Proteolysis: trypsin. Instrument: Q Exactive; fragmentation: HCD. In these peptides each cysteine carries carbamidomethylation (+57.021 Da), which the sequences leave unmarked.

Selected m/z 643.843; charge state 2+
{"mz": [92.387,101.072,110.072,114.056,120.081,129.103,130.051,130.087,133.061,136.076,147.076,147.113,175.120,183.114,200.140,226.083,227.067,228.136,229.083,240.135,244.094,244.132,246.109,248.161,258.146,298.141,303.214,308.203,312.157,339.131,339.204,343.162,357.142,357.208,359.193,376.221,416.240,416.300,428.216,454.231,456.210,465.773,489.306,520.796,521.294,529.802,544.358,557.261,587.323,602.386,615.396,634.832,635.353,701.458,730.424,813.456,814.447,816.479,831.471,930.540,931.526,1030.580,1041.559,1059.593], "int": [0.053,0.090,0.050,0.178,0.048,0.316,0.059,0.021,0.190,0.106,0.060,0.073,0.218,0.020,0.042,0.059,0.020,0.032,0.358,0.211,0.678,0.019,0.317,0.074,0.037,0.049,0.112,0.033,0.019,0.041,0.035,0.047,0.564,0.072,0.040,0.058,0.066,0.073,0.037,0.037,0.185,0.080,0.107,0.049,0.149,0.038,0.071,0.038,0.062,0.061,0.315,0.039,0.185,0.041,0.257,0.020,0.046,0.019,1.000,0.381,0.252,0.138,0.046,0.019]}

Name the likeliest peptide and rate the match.
[+42.0106]-ADQVTDAQIKR
Probability correct: 0.99
Could also be: none

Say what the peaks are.
imm. Q at 101.072, b1 at 114.056, y1 at 175.120, internal QV-CO at 200.140, internal QV at 228.136, b2 at 229.083, internal DQ at 244.094, y2 at 303.214, y5++ at 308.203, b3-H2O at 339.131, internal DQV at 343.162, b3 at 357.142, y7++ at 416.240, y3 at 416.300, a4 at 428.216, b4 at 456.210, y8++ at 465.773, y9-H2O++ at 520.796, y9-NH3++ at 521.294, y9++ at 529.802, y4 at 544.358, b5 at 557.261, y10++ at 587.323, y5 at 615.396, prec-H2O++ at 634.832, y6 at 730.424, y7-H2O at 813.456, y7-NH3 at 814.447, y7 at 831.471, y8 at 930.540

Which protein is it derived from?
40S ribosomal protein S15 (NEMVEDRAFT_v1g181408, A7RS93), residues 2 to 12.

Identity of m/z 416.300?
That's y3 at m/z 416.300, in other words the last 3 residues (IKR), charge 1+.